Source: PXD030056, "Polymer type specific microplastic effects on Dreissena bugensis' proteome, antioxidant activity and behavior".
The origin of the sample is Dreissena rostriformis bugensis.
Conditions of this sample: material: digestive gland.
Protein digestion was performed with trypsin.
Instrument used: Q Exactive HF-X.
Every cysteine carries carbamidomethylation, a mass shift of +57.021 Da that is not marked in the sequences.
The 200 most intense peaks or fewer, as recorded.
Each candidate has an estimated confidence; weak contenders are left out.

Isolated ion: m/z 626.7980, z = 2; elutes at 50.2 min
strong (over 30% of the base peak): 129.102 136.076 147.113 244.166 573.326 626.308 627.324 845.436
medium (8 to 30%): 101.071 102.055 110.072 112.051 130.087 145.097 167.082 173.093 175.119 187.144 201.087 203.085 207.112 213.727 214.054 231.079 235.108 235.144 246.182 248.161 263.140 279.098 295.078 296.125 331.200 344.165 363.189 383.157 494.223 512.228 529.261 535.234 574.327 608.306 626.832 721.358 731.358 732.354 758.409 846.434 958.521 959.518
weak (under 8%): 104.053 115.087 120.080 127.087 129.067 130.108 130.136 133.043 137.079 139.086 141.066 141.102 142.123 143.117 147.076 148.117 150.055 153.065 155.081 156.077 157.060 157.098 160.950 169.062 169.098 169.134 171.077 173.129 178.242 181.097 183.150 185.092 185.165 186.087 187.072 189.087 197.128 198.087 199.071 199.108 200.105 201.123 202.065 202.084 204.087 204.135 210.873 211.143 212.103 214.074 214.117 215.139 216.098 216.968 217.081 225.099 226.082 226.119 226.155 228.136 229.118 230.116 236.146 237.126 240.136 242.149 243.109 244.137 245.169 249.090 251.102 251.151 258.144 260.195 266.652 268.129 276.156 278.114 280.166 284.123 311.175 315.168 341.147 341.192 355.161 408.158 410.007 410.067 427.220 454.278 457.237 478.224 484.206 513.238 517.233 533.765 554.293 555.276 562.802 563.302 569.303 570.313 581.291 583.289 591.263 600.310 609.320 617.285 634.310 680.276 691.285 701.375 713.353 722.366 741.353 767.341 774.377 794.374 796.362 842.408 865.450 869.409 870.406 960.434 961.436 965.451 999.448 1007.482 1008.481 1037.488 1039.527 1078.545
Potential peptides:
  M(+15.99)M(+15.99)LSGGAPLSEK 99%
Mods: oxidation on M1 and oxidation on M2
Molecular formula: C51H89N13O19S2
Monoisotopic mass: 1251.5839 Da
Error: -2.0 ppm
Share of listed intensity explained: 22%
Bond coverage: 8 of 11
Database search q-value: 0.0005
Protein: long-chain-fatty-acid--CoA ligase (DPMN_141813, A0A9D4GAP9)
Position in protein: 438-449
Peaks accounted for:
102.055 E immonium
104.053 M immonium
129.102 y1-H2O
130.087 y1-NH3
130.108 y1-H2O iso1
147.113 y1
148.117 y1 iso1
231.079 b2-CH4SO
258.144 y2-H2O
276.156 y2
295.078 b2
344.165 b3-CH4SO
363.189 y3
408.158 b3
573.326 y5
574.327 y5 iso1
680.276 b7
701.375 y7
758.409 y8
845.436 y9
846.434 y9 iso1
958.521 y10
959.518 y10 iso1